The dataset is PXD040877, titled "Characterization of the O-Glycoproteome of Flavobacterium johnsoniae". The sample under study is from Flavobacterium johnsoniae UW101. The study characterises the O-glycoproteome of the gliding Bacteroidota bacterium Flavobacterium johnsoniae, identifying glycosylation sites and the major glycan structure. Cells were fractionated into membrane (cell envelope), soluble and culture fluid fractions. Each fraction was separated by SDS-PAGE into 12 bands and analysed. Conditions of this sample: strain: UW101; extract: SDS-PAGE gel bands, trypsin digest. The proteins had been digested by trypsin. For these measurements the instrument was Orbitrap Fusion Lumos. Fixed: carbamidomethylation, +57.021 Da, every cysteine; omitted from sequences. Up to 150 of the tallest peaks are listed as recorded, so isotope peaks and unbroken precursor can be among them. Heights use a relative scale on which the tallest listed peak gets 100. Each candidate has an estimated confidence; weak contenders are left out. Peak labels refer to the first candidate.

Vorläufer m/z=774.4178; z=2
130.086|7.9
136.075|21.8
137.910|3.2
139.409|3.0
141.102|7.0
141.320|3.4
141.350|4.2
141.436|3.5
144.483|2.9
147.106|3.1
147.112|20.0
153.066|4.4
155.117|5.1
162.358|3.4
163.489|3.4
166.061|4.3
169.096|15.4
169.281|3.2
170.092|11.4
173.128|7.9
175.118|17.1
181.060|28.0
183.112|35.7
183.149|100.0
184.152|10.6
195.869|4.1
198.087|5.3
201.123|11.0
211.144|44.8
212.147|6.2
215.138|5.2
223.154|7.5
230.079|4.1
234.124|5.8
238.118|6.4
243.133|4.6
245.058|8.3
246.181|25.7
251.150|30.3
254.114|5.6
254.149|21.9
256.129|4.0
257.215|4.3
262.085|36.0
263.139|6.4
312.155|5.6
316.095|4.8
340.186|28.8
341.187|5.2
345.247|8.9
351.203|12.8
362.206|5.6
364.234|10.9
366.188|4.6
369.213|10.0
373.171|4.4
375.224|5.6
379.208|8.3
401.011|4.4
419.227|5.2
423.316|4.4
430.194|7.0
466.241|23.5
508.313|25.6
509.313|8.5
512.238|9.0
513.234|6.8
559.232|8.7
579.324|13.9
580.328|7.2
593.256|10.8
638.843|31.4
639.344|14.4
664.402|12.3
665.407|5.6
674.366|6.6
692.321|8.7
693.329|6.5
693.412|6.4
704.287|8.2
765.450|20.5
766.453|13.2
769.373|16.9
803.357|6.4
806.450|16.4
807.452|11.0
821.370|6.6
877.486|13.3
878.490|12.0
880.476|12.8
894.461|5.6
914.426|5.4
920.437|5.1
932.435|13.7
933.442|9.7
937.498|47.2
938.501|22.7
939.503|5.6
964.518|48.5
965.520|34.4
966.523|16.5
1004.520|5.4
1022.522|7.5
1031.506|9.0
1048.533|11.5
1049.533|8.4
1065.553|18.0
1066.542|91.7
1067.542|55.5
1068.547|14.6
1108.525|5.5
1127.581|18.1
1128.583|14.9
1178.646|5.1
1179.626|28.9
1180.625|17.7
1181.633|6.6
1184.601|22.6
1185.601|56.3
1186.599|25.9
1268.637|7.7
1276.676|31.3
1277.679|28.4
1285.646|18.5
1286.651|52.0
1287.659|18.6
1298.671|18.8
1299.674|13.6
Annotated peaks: {"147.112": "y1", "246.181": "y2", "345.247": "y3", "508.313": "y4", "664.402": "y6", "765.450": "y7", "880.476": "y8", "937.498": "y9", "1066.542": "y10", "1179.626": "y11", "1276.676": "y12", "638.843": "y12++", "674.366": "y13++", "201.123": "b2", "369.213": "b4", "130.086": "y1-NH3", "1048.533": "y10-H2O", "183.112": "b2-H2O", "254.149": "b3-H2O", "351.203": "b4-H2O", "1022.522": "b11-H2O", "173.128": "a2", "238.118": "SAP-H2O internal", "256.129": "SAP internal", "340.186": "PIE internal", "362.206": "VYV internal", "373.171": "N[Deamidated]TGV internal", "419.227": "GVYV internal", "512.238": "PIEGN[Deamidated] internal", "136.075": "imm Y", "341.187": "PIE internal isotope", "509.313": "y4 isotope", "639.344": "y12++ isotope", "665.407": "y6 isotope", "766.453": "y7 isotope", "938.501": "y9 isotope", "939.503": "y9 2nd isotope", "1049.533": "y10-H2O isotope", "1067.542": "y10 isotope", "1068.547": "y10 2nd isotope", "1180.625": "y11 isotope", "1181.633": "y11 2nd isotope", "1277.679": "y12 isotope"}
Best candidate: LSAPIEGN[Deamidated]TGVYVVK (99%)
Chemical formula: C70H114N16O23
Monoisotopic mass: 1546.8243 Da
Cleavages seen: 12 of 14
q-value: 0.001